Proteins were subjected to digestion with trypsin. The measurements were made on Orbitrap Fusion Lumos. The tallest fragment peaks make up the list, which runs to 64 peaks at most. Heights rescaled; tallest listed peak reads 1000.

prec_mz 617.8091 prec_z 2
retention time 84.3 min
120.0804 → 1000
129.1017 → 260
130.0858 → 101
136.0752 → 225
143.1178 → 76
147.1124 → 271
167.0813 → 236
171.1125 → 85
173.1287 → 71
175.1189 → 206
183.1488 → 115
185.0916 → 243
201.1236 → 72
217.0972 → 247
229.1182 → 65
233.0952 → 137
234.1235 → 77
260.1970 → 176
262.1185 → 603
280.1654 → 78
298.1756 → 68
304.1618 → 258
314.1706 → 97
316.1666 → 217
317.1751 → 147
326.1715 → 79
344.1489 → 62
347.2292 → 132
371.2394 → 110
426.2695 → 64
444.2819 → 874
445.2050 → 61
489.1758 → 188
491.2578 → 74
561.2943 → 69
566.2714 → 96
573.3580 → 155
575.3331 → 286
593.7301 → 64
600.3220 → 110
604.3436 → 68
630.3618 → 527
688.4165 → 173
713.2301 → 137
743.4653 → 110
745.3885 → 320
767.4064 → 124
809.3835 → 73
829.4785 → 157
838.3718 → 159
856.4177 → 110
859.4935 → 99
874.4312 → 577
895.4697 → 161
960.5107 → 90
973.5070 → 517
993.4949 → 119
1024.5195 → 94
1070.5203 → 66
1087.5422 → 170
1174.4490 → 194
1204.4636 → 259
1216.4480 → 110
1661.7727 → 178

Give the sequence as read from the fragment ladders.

The precursor's neutral mass is 1233.604 Da, given m/z 617.8091 and charge 2+.

Take water plus a proton (19.018) as the start and read the y series from the C-terminus:
y1 147.1124: +128.0946 = K
y2 260.1970: +113.0846 = L/I
y3 347.2292: +87.0322 = S
y4 444.2819: +97.0527 = P
y5 630.3618: +186.0799 = W
y6 745.3885: +115.0267 = D
y7 874.4312: +129.0427 = E
y8 973.5070: +99.0758 = V
y9 1087.5422: +114.0352 = N
Final y -> MH+: 147.07 = F

Match = FNVEDWPSIK, mass (calc.) = 1233.603 Da. The steps do not tell L from I, so the letters chosen there are not shown by the ladders.

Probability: 0.99
Ions assigned:
120.0804  imm F
444.2819  y4
262.1185  b2
874.4312  y7
630.3618  y5
973.5070  y8
745.3885  y6
147.1124  y1
129.1017  y1-H2O
185.0916  internal PS
167.0813  internal PS-H2O
260.1970  y2
1087.5422  y9
347.2292  y3
856.4177  y7-H2O
130.0858  y1-NH3
280.1654  internal PSI-H2O
234.1235  a2
201.1236  internal SI
173.1287  internal SI-CO
298.1756  internal PSI
1070.5203  y9-NH3
229.1182  internal VE
426.2695  y4-H2O